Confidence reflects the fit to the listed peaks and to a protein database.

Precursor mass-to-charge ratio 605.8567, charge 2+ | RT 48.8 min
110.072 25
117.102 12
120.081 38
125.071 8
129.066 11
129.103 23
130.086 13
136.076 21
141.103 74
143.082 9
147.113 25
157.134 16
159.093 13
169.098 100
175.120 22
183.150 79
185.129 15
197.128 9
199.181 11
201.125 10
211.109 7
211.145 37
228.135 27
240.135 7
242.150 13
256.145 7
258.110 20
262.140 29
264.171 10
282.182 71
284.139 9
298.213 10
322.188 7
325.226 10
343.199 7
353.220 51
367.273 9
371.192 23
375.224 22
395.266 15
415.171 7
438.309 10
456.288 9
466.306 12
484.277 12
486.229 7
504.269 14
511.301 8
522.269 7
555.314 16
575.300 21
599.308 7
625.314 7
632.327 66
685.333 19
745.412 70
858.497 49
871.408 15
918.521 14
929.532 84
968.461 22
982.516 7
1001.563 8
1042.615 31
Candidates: {"APIAILGAEIDK": "very strong, 99%"}
Elemental formula: C55H95N13O17
Calculated monoisotopic mass: 1209.6969 Da
Error: +1.6 ppm
Share of listed intensity explained: 70%
Bond coverage: 10 of 11
Precursor neutral mass: 1209.699 Da
Residues whose order the peaks leave open: A1-P2
Fragment annotation: [(129.066, "int. GA"), (129.103, "y1-H2O"), (130.086, "y1-NH3"), (141.103, "a2"), (147.113, "y1"), (157.134, "int. IA-CO"), (169.098, "b2"), (183.150, "int. PI-CO"), (185.129, "int. IA"), (211.145, "int. PI"), (258.110, "int. GAE"), (262.140, "y2"), (264.171, "b3-H2O"), (282.182, "b3"), (298.213, "int. IAI"), (325.226, "a4"), (353.220, "b4"), (371.192, "int. LGAE"), (375.224, "y3"), (395.266, "int. PIAI"), (438.309, "a5"), (466.306, "b5"), (504.269, "y4"), (575.300, "y5"), (632.327, "y6"), (745.412, "y7"), (858.497, "y8"), (929.532, "y9"), (1042.615, "y10")]
Probably mixed in: AAVPWYAEFR [z=2] - b2 143.082, y1 175.120, b3 242.150, y2 322.188, y4 522.269, y5 685.333, y6 871.408, y7 968.461

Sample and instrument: The proteins were cleaved with trypsin. Ions fragmented via HCD.